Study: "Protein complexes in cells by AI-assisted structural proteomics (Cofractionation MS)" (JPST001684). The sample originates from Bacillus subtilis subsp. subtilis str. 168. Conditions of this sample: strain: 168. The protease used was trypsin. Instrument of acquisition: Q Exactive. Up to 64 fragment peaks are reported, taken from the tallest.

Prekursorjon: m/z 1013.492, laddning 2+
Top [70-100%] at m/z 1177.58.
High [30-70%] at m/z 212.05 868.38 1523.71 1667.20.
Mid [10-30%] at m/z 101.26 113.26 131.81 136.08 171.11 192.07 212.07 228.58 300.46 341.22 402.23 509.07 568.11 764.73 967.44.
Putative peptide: no reliable match
Observed mass: 2024.969 Da